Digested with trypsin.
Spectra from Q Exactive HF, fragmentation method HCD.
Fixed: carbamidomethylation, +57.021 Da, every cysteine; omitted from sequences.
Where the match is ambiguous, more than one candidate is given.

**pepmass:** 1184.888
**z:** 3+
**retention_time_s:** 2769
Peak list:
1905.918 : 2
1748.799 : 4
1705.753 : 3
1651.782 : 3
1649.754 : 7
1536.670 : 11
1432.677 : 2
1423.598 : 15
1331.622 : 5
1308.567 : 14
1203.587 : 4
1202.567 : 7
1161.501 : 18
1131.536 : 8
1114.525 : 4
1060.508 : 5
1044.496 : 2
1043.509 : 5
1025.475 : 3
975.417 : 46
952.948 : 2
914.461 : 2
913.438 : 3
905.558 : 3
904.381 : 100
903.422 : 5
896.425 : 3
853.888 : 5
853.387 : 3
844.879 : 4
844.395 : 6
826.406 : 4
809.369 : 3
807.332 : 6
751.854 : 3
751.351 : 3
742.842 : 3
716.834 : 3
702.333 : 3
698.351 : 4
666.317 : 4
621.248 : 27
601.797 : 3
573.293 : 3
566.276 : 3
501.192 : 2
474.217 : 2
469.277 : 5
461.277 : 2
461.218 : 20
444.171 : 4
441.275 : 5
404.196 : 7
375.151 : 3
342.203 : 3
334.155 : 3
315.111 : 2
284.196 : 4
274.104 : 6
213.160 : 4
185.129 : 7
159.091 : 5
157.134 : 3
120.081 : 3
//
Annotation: y3 +PCK at 404.20; y4 +G at 461.22; y5 +C at 621.25; y6 +W at 807.33; y7 +P at 904.38; y8 +A at 975.42; y9 +W at 1161.50; y10 +F at 1308.57; y11 +D at 1423.60; y12 +L at 1536.67; y13 +L at 1649.75; y14 +V at 1748.80; y16^2+ +GV at 952.95; b2 +AI at 185.13; b3 +V at 284.20; b5 +NA at 469.28; b7 +ND at 698.35; b8 +Q at 826.41; b9 +S at 913.44; b10 +F at 1060.51; b11 +A at 1131.54; b12 +A at 1202.57; b13 +E at 1331.62; b14 +T at 1432.68; b17 +SEG at 1705.75; b8-NH3 at 809.37; b9-NH3 at 896.43; b11-NH3 at 1114.53; a2 at 157.13; int. IV at 213.16; int. SEG at 274.10; int. CGP at 315.11; int. FW at 334.16; int. LLD at 342.20; int. TSEG at 375.15; int. PWC at 444.17; int. PWCG at 501.19; Imm-F at 120.08; Imm-W at 159.09
Putative peptide: AIVNANDQSFAAETSEGVVLLDFWAPWCGPCK
Confidence in the match: firm, 99%
Lower-ranked matches: none found
Formula: C159H234N40O49S2; Explained intensity: 82%; Bonds covered: 25 of 31; Measured neutral mass: 3551.642 Da; Order taken from the database: A1-I2, N4-A5, N6-D7, S15-E16, P30-K32